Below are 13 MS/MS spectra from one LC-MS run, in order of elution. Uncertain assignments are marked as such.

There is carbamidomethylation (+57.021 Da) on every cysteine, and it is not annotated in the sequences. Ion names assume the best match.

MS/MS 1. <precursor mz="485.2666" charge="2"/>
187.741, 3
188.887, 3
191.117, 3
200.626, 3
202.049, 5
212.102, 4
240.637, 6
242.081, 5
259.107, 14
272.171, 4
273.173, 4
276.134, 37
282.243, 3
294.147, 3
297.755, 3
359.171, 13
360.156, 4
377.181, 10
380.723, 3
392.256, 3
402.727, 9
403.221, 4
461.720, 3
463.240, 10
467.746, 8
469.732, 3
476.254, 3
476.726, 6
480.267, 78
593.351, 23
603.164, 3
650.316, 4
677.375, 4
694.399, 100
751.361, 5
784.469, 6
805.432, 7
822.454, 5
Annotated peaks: 480.267 is y4, 240.637 is y4^2, 593.351 is y5, 694.399 is y6, 822.454 is y7, 276.134 is b2, 377.181 is b3, 463.240 is y4-NH3, 677.375 is y6-NH3, 805.432 is y7-NH3, 402.727 is y7-H2O^2, 403.221 is y7-NH3^2, 259.107 is b2-NH3, 359.171 is b3-H2O, 360.156 is b3-NH3
Best hit: FQTLPAHR 0.99
Modifications: none | Molecular formula: C44H68N14O11 | Bonds covered: 4 of 7 | From protein: Mitochondrial distribution and morphology protein 10 (MDM10, G0SFK6) | Neutral mass: 968.519 Da

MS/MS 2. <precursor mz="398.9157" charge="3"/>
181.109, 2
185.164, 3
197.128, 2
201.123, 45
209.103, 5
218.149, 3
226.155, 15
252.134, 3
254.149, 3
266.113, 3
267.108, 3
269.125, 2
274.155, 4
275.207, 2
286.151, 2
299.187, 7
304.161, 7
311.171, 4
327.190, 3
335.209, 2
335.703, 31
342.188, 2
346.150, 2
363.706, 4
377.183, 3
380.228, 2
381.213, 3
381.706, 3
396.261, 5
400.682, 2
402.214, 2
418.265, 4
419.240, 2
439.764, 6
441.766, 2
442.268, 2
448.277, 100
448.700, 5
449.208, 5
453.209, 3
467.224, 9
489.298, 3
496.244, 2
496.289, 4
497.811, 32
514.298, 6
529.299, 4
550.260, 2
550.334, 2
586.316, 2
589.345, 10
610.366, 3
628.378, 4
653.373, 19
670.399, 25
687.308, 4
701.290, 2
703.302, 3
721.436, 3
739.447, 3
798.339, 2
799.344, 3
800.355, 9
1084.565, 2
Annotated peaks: 304.161 is y2, 670.399 is y5, 335.703 is y5^2, 448.277 is y7^2, 299.187 is y7^3, 497.811 is y8^2, 201.123 is b2, 286.151 is y2-H2O, 653.373 is y5-NH3, 327.190 is y5-NH3^2, 439.764 is y7-NH3^2, 489.298 is y8-NH3^2, 197.128 is internal-VP, 226.155 is internal-PK, 496.289 is internal-PLRE, 721.436 is internal-PKPLRE
Best hit: SLVPKPLRER 0.90
Modifications: none | Molecular formula: C53H95N17O14 | Bonds covered: 4 of 9 | From protein: Uncharacterized protein (CTHT_0070530, G0SHM2) | Neutral mass: 1193.725 Da

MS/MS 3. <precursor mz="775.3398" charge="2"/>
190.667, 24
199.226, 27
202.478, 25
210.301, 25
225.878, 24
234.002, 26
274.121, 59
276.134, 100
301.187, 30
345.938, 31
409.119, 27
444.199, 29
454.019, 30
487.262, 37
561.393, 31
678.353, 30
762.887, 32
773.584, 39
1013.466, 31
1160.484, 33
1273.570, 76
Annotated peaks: 487.262 is y4, 274.121 is b3, 1160.484 is b12
Best hit: MAAMEDAANSAPQSR 0.60 / anything else 0.40
Neutral mass: 1548.665 Da

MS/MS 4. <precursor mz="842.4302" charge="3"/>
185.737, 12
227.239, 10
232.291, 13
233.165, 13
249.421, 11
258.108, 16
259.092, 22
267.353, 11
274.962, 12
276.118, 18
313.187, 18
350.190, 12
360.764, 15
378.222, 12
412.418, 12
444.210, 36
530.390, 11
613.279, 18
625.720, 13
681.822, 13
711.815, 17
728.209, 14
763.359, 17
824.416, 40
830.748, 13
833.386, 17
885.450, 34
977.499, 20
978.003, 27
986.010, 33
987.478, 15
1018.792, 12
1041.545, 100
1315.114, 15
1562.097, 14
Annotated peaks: 276.118 is y2, 444.210 is y4, 885.450 is b15^2, 977.499 is b17^2, 1041.545 is b18^2, 258.108 is y2-H2O, 259.092 is y2-NH3, 313.187 is internal-PSK, 978.003 is b17^2 iso1
Best hit: VYNSDRYVRPTFAVTPSKPAQE 0.60 / anything else 0.40
Neutral mass: 2524.269 Da

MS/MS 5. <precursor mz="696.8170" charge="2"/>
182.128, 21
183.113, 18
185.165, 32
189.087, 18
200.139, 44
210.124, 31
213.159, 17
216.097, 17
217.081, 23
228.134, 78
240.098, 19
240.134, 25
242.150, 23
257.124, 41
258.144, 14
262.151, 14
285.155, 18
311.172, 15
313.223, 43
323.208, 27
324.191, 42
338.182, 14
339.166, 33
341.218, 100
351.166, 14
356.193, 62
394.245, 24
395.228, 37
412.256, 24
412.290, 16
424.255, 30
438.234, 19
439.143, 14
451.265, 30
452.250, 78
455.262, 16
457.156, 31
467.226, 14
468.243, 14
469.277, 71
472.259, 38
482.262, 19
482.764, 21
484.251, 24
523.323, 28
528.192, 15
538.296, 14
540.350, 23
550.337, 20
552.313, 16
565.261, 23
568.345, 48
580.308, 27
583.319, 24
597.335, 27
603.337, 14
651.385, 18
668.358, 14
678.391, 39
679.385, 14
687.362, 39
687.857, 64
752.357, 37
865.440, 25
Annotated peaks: 438.234 is y3, 752.357 is y6, 865.440 is y7, 457.156 is b4, 528.192 is b5, 258.144 is y2-NH3, 439.143 is b4-H2O
Best hit: (-17.03)-QETDAIDQAYQK 0.90
Modifications: cyclisation to pyroglutamate on the N-terminus | Molecular formula: C59H89N15O24 | Bonds covered: 4 of 11 | From protein: Vacuolar ATP synthase subunit e-like protein (CTHT_0012830, G0S198) | Neutral mass: 1391.619 Da

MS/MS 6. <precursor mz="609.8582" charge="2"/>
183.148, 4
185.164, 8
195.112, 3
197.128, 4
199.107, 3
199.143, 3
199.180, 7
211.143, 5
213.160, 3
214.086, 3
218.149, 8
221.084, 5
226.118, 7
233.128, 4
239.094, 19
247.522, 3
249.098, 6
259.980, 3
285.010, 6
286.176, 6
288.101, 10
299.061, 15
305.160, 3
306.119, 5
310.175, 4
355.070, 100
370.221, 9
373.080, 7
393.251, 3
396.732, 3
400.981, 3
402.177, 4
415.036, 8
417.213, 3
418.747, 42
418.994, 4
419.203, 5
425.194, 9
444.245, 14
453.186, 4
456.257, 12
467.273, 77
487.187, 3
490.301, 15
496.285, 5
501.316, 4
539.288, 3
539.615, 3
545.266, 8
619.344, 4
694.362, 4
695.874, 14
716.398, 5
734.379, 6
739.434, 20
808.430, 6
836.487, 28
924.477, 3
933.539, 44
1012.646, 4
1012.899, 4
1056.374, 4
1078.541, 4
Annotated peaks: 218.149 is y2, 444.245 is y4, 739.434 is y7, 370.221 is y7^2, 836.487 is y8, 418.747 is y8^2, 933.539 is y9, 467.273 is y9^2, 286.176 is b3, 393.251 is internal-PPVV, 490.301 is internal-PPPVV, 619.344 is internal-PPVVPE
Best hit: TALPPPVVPEAK 0.90
Modifications: none | Molecular formula: C57H95N13O16 | Bonds covered: 5 of 11 | From protein: Uncharacterized protein (CTHT_0054260, G0SBP0) | Neutral mass: 1217.702 Da

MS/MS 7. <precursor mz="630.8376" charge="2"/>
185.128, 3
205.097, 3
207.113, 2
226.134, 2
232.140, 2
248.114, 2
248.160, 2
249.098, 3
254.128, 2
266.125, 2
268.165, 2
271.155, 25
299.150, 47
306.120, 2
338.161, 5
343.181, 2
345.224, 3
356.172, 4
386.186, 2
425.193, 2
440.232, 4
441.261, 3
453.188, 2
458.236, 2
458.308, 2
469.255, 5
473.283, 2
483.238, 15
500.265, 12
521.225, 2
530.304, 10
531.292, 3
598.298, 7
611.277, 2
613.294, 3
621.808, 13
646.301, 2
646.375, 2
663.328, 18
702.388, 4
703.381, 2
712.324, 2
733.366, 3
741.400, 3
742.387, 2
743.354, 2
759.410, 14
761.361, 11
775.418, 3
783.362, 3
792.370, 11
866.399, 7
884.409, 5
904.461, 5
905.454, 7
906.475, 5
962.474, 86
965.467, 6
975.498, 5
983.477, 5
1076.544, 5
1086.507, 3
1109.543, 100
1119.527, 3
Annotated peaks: 248.160 is y2, 646.375 is y6, 775.418 is y7, 904.461 is y8, 975.498 is y9, 1076.544 is y10, 185.128 is b2, 268.165 is b3-H2O
Best hit: ALTAEELDAVTK 0.90
Modifications: none | Molecular formula: C54H93N13O21 | Bonds covered: 6 of 11 | From protein: Putative dynein intermediate chain protein (CTHT_0056990, G0SCF1) | Neutral mass: 1259.661 Da
Likely co-fragmented peptide: SSLGEHTATVFGATGQLGR (3+, m/z 630.32): 232.140 is y2, 345.224 is y3, 473.283 is y4, 530.304 is y5, 611.277 is b6, 702.388 is y7, 712.324 is b7, 759.410 is y8, 783.362 is b8, 884.409 is b9, 906.475 is y9, 983.477 is b10

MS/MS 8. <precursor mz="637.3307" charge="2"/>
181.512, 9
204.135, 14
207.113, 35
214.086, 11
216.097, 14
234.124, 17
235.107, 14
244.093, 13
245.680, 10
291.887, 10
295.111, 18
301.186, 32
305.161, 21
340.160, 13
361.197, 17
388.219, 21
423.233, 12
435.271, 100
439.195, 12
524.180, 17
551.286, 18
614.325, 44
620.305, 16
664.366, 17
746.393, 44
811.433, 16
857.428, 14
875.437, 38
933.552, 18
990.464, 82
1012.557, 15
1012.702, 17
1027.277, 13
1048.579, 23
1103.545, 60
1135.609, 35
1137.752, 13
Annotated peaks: 361.197 is y2, 746.393 is y6, 875.437 is y7, 990.464 is y8, 1103.545 is y9, 857.428 is y7-H2O
Best hit: AVLDEGTQVWR 0.99
Modifications: none | Molecular formula: C56H88N16O18 | Bonds covered: 5 of 10 | From protein: amidase (CTHT_0059210, G0SD75) | Neutral mass: 1272.647 Da
Likely co-fragmented peptide: HSDVVYNLIGR (2+, m/z 636.84): 439.195 is b4, 933.552 is y8, 1048.579 is y9, 1135.609 is y10

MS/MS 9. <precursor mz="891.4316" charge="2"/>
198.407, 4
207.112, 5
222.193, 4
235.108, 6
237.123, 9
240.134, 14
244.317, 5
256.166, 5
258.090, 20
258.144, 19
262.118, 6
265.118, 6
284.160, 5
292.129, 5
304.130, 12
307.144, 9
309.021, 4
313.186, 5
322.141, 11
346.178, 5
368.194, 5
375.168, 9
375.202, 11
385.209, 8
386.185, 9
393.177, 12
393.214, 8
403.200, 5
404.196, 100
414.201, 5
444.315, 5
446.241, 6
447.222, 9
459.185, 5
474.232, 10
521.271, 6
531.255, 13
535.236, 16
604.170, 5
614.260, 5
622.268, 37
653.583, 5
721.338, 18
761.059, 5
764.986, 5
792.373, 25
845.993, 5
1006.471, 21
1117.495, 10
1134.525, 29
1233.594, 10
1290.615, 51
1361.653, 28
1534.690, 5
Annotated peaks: 307.144 is y2, 404.196 is y3, 535.236 is y4, 622.268 is y5, 721.338 is y6, 792.373 is y7, 1006.471 is y9, 1134.525 is y10, 1233.594 is y11, 1290.615 is y12, 1361.653 is y13, 258.144 is b3, 386.185 is y3-H2O, 1117.495 is y10-NH3, 240.134 is b3-H2O, 403.200 is b4-H2O, 474.232 is b5-H2O, 531.255 is b6-H2O, 207.112 is internal-YA-CO, 235.108 is internal-YA, 237.123 is internal-TY-CO, 258.090 is internal-PC, 265.118 is internal-TY, 292.129 is internal-YAG, 304.130 is internal-GTY-H2O, 322.141 is internal-GTY, 385.209 is internal-DVAV, 393.177 is internal-GTYA, 414.201 is internal-QDVA
Best hit: VGTYAGVQDVAVSMPCK 0.99
Modifications: only the fixed ones | Molecular formula: C76H124N20O25S2 | Bonds covered: 12 of 16 | From protein: L-lactate dehydrogenase (CTHT_0055530, G0SC13) | Neutral mass: 1780.849 Da

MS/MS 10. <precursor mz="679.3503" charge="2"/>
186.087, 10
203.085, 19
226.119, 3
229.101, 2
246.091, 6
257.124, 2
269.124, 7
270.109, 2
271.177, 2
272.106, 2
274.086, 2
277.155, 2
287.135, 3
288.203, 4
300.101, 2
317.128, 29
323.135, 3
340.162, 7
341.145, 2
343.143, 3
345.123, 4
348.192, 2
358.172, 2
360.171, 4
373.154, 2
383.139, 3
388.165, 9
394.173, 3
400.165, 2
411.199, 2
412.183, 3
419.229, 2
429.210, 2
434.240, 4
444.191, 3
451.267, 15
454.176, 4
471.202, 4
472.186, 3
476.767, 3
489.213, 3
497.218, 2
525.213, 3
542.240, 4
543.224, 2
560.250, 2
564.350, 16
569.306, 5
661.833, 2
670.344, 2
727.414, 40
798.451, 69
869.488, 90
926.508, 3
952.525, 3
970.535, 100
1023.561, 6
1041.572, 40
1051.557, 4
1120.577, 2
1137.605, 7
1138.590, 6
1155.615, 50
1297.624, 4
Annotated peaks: 288.203 is y2, 451.267 is y3, 564.350 is y4, 727.414 is y5, 798.451 is y6, 869.488 is y7, 970.535 is y8, 1041.572 is y9, 1155.615 is y10, 203.085 is b2, 317.128 is b3, 388.165 is b4, 489.213 is b5, 560.250 is b6, 271.177 is y2-NH3, 434.240 is y3-NH3, 952.525 is y8-H2O, 476.767 is y8-H2O^2, 1023.561 is y9-H2O, 1137.605 is y10-H2O, 1138.590 is y10-NH3, 569.306 is y10-H2O^2, 300.101 is b3-NH3, 471.202 is b5-H2O, 472.186 is b5-NH3, 542.240 is b6-H2O, 543.224 is b6-NH3, 360.171 is a4, 670.344 is prec-H2O^2, 186.087 is internal-NA, 246.091 is internal-MN, 269.124 is internal-NAT-H2O, 277.155 is internal-YI, 287.135 is internal-NAT, 348.192 is internal-AYI, 358.172 is internal-NATA, 419.229 is internal-AAYI
Best hit: AMNATAAYIYIR 0.99
Modifications: none | Molecular formula: C61H96N16O17S | Bonds covered: 9 of 11 | From protein: NADH dehydrogenase [ubiquinone] flavoprotein 1, mitochondrial (CTHT_0040970, G0SA46) | Neutral mass: 1356.686 Da

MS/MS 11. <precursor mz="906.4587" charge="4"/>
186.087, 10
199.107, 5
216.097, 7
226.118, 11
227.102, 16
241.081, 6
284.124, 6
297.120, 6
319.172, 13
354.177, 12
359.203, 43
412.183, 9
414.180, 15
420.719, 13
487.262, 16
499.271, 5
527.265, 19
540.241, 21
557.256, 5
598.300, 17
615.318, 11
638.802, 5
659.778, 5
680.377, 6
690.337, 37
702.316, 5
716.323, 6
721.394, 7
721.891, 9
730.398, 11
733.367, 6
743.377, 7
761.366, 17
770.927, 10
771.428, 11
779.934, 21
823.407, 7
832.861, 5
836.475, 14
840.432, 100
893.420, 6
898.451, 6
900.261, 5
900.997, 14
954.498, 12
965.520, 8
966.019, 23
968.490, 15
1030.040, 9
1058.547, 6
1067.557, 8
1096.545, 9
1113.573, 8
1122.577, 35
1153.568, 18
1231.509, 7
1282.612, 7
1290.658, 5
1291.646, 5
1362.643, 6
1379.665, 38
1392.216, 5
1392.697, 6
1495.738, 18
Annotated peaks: 359.203 is y3, 487.262 is y4, 615.318 is y5, 743.377 is y6, 840.432 is y7, 420.719 is y7^2, 968.490 is y8, 1096.545 is y9, 1153.568 is y10, 1282.612 is y11, 1379.665 is y12, 690.337 is y12^2, 557.256 is b5, 954.498 is b8, 730.398 is b13^2, 779.934 is b14^2, 836.475 is b15^2, 900.997 is b16^2, 965.520 is b17^2, 1030.040 is b18^2, 1058.547 is b19^2, 1122.577 is b20^2, 1362.643 is y12-NH3, 823.407 is b7-H2O, 721.394 is b13-H2O^2, 721.891 is b13-NH3^2, 770.927 is b14-H2O^2, 1113.573 is b20-H2O^2, 1495.738 is b27-H2O^2, 186.087 is internal-GQ, 199.107 is internal-PE-CO, 226.118 is internal-QP, 227.102 is internal-PE, 284.124 is internal-PEG, 354.177 is internal-QQP, 412.183 is internal-EGQP, 540.241 is internal-PEGQQ, 771.428 is b14-H2O^2 iso1
Best hit: KPDTDQRLPPPLTVLEEEGQPEGQQPQQQPSR 0.98
Modifications: none | Molecular formula: C154H248N46O55 | Bonds covered: 19 of 31 | From protein: Uncharacterized protein (CTHT_0040850, G0SA34) | Neutral mass: 3621.806 Da

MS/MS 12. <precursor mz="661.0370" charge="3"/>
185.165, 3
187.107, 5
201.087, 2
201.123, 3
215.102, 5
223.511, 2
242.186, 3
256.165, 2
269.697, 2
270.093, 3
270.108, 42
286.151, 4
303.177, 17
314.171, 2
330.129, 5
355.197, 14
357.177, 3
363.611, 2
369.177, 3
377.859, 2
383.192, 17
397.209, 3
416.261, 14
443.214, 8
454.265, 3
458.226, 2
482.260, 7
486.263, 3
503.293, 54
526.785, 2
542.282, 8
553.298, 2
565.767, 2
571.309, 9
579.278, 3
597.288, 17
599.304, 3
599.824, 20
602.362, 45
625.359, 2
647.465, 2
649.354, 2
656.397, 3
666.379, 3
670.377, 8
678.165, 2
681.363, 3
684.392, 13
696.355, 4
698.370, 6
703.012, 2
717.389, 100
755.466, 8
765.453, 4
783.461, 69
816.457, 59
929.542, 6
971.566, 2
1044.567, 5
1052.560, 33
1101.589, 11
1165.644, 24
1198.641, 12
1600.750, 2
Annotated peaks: 303.177 is y3, 416.261 is y4, 503.293 is y5, 602.362 is y6, 717.389 is y7, 816.457 is y8, 929.542 is y9, 1044.567 is y10, 1101.589 is y11, 1198.641 is y12, 599.824 is y12^2, 649.354 is y13^2, 242.186 is b2, 571.309 is b5, 684.392 is b6, 783.461 is b7, 1052.560 is b10, 526.785 is b10^2, 1165.644 is b11, 286.151 is y3-NH3, 486.263 is y5-NH3, 553.298 is b5-H2O, 666.379 is b6-H2O, 765.453 is b7-H2O, 681.363 is b13-H2O^2, 656.397 is a6, 755.466 is a7, 187.107 is internal-VS, 201.087 is internal-AE, 201.123 is internal-SI, 215.102 is internal-VD, 270.108 is internal-PGD, 314.171 is internal-VDV, 330.129 is internal-AEE, 369.177 is internal-VPGD, 383.192 is internal-PGDI, 443.214 is internal-AEEL, 458.226 is internal-KAEE, 482.260 is internal-PGDIV, 597.288 is internal-PGDIVD
Best hit: IKAEELVPGDIVDVSIGAR 0.99
Modifications: none | Molecular formula: C87H149N23O29 | Bonds covered: 13 of 18 | From protein: Calcium-transporting ATPase (CTHT_0054200, G0SBN4) | Neutral mass: 1980.089 Da

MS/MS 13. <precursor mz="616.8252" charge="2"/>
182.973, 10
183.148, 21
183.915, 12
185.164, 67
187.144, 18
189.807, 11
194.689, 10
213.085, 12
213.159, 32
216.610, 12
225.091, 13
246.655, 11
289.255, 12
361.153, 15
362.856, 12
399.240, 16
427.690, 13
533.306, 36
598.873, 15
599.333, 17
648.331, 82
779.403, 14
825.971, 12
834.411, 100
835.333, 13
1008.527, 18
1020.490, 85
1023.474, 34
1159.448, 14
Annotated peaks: 533.306 is y5, 648.331 is y6, 834.411 is y7, 1020.490 is y8, 213.159 is b2, 399.240 is b3, 185.164 is a2
Best hit: VLWWDTGLSR 0.90
Modifications: none | Molecular formula: C58H85N15O15 | Bonds covered: 4 of 9 | From protein: NADH dehydrogenase (Ubiquinone)-like protein (CTHT_0048740, G0SB35) | Neutral mass: 1231.636 Da

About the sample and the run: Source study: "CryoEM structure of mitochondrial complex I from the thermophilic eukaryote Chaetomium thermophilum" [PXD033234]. The sample originates from Thermochaetoides thermophila. Sample conditions: material: purified mitochondrial complex I. Peptides were produced with trypsin as the protease. The peptide ions were fragmented by HCD; the mass spectrometer was Orbitrap Fusion Lumos.